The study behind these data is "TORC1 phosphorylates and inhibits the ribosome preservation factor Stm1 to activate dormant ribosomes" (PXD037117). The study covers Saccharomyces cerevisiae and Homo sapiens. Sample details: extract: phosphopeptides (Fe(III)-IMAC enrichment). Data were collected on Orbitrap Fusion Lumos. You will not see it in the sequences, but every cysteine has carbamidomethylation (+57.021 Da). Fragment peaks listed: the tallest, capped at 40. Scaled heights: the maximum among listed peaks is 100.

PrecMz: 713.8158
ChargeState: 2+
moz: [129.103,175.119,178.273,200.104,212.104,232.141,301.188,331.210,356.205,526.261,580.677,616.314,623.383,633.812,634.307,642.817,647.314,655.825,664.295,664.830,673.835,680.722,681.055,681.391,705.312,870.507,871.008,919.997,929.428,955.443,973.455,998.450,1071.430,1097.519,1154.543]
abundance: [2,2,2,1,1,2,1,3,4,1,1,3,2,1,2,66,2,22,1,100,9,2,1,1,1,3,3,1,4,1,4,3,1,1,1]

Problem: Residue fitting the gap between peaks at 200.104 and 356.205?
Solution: Gap of 156.101 observed, consistent with residue mass 156.101 for arginine (R).

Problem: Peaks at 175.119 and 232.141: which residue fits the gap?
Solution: The separation is 57.022, consistent with glycine (G) at residue mass 57.021.

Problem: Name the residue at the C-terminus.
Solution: R = arginine.

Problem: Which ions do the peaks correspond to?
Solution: 175.119 -> y1 +R; 232.141 -> y2 +G; 331.210 -> y3 +V; 1071.430 -> y9; 200.104 -> b2 +AQ; 356.205 -> b3 +R; 929.428 -> b8; 973.455 -> y9-H3PO4; 998.450 -> b9-H3PO4; 1097.519 -> b10-H3PO4; 1154.543 -> b11-H3PO4; 664.830 -> parent-H3PO4++; 705.312 -> parent-NH3++

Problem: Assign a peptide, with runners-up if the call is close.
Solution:
  AQRPQSCTS(+79.97)VGR	85%
  AQRPQS(+79.97)CTSVGR	10%
The site of the modification is ambiguous.

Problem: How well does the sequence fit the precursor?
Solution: Error -1.0 ppm vs. calculated m/z 713.8165.

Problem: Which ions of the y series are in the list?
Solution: y1, y2, y3 and y9.